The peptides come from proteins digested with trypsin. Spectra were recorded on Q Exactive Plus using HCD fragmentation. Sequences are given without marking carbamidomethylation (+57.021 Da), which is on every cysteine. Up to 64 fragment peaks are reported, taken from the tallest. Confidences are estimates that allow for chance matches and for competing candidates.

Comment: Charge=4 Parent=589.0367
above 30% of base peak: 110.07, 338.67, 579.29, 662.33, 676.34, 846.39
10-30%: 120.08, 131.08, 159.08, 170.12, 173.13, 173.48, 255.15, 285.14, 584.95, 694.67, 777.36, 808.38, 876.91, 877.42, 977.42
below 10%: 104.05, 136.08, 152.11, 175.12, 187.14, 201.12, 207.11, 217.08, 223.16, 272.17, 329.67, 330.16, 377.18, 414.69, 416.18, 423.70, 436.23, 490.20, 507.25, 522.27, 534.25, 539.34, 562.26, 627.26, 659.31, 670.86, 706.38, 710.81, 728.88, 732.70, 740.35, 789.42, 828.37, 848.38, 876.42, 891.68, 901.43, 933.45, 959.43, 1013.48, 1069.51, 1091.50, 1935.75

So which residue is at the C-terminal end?
It is arginine (R).

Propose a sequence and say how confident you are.
ASLSELHCDK[hydroxyisobutyryl]LHVDPENFR (prob. 0.90)

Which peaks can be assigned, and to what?
imm(H) 110.07
imm(F) 120.08
a2 131.08
b2 159.08
y1 175.12
y3 436.23
internal CDK[hydroxyisobutyryl] 490.20
y8 2+ 507.25
y13 3+ 584.95
internal HCDK[hydroxyisobutyryl] 627.26
y5 662.33
y10 2+ 670.86
y16 3+ 694.67
y6 777.36
y12 2+ 808.38
y7 876.42
y13 2+ 876.91
y13 2+ isotope 877.42
y14 2+ 933.45
y8 1013.48

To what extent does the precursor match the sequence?
The deviation from the calculated m/z of 589.0365 is +0.4 ppm.

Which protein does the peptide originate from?
Hemoglobin subunit beta-2 (Hbb-b2, P02089), residues 87 to 105; number of other genes with the same peptide: 6.

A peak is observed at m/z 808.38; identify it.
The m/z 808.38 peak is y12 2+, meaning the last 12 residues (CDKLHVDPENFR), charge 2+.